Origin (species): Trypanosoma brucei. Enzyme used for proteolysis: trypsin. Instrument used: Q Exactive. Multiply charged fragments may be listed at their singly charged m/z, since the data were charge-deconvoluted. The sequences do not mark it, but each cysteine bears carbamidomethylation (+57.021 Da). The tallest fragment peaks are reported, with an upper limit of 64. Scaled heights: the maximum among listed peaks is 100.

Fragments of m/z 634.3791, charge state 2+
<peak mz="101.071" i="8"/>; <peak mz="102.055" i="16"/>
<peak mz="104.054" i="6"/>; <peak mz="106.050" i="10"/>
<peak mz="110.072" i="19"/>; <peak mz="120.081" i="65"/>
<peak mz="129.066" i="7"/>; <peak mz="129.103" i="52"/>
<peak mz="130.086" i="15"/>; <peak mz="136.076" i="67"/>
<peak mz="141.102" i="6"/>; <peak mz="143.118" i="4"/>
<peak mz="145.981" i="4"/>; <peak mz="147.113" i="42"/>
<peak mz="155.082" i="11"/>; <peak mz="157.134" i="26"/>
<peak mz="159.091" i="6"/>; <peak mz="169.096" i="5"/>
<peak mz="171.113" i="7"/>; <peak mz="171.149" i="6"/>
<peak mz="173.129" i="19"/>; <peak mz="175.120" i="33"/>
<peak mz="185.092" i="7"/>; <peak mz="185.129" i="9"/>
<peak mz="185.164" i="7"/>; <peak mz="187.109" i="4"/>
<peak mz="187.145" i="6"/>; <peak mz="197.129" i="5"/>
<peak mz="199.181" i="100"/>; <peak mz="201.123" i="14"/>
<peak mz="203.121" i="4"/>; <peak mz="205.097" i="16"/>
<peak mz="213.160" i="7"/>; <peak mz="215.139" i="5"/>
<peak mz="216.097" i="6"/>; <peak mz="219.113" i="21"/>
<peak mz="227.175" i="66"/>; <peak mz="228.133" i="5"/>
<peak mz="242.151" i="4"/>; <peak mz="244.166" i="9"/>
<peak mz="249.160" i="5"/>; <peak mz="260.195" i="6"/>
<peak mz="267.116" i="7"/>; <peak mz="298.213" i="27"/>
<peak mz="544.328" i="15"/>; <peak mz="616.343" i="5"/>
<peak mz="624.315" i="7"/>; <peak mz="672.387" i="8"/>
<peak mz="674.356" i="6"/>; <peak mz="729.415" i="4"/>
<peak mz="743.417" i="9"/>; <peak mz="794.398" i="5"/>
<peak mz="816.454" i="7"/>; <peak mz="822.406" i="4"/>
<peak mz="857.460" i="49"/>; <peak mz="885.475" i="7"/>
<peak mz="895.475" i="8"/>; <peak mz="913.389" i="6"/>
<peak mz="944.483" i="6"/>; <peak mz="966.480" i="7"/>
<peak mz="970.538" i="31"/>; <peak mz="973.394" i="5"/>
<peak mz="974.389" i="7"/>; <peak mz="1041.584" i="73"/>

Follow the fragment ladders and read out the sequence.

A neutral mass of 1266.744 Da follows from the precursor at m/z 634.3791 with charge 2+.

Start at 19.018 (water plus a proton) and follow the y series from the C-terminus:
y1 147.113: +128.095 = K
y2 260.195: +113.082 = L/I
y4 544.328: +284.133 = a gap, perhaps F + H
y5 672.387: +128.059 = Q
y6 743.417: +71.030 = A
y7 857.460: +114.043 = N
y8 970.538: +113.078 = L/I
y9 1041.584: +71.046 = A
Last y ion to MH+: 226.17 = maybe L/I + L/I

From the N-terminus, the b series, with one proton (1.007) as its origin:
b2 227.175: +226.168 = maybe L/I + L/I
b3 298.213: +71.038 = A

Result: [226.168]ALNAQ[284.133]LK, incomplete where a mass is shown. Each L may be isoleucine.

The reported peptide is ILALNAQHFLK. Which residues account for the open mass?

IL weighs 226.168, for the gap of 226.168.
HF weighs 284.127, for the gap of 284.133.
Whole peptide: calculated 1266.745 Da, measured 1266.744.

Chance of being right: 0.99
Fragment ions: immonium Q 101.071, immonium H 110.072, immonium F 120.081, y1-H2O 129.103, y1-NH3 130.086, y1 147.113, int LA-CO 157.134, int LA 185.129, a2 199.181, b2 227.175, int LN 228.133, y2 260.195, b3 298.213, y4 544.328, y5 672.387, y6 743.417, y7 857.460, y8 970.538, y9 1041.584